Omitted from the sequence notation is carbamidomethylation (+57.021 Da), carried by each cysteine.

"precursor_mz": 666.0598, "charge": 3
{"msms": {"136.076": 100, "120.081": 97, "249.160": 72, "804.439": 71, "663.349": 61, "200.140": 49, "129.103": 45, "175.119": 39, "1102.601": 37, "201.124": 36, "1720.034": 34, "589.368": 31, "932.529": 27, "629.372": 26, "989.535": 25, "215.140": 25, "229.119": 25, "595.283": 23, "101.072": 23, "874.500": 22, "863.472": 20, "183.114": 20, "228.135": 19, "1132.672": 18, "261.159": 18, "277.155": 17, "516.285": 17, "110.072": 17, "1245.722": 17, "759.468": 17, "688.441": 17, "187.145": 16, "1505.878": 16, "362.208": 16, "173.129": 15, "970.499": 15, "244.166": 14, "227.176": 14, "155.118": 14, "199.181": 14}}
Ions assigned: 175.119 y1; 804.439 y6; 932.529 y7; 1245.722 y10; 1505.878 y12; 1720.034 y14; 277.155 b2; 249.160 a2; 173.129 internal-TV-CO; 183.114 internal-TV-H2O; 187.145 internal-IT-CO; 199.181 internal-LL-CO; 201.124 internal-TV; 215.140 internal-IT; 227.176 internal-LL; 261.159 internal-LF; 362.208 internal-TLF; 101.072 Q immonium; 120.081 F immonium; 136.076 Y immonium
Match: YITLFLLTVKPYLQQR
Confidence in the match: 90%
Other contenders: none
Modified residues: none | Formula: C97H154N22O23 | Monoisotopic mass: 1995.1557 Da | Mass error: +0.9 ppm | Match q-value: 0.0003 | From protein: Peroxisome assembly protein, putative (Tb10.61.0440, Q387S9) | Order not shown by the fragments: Y1-I2, T3-L4, F5-L6, L7-V9, P11-Q15

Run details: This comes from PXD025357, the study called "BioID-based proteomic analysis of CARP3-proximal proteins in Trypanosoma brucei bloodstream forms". The sample derives from Trypanosoma brucei. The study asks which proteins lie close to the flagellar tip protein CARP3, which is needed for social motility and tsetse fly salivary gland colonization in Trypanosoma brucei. Experimental condition: material: cells; time: bloodstream form. The sample was digested using trypsin. Acquisition instrument: Q Exactive. Processing: isotope clusters collapsed and converted to charge 1; other peaks left as measured.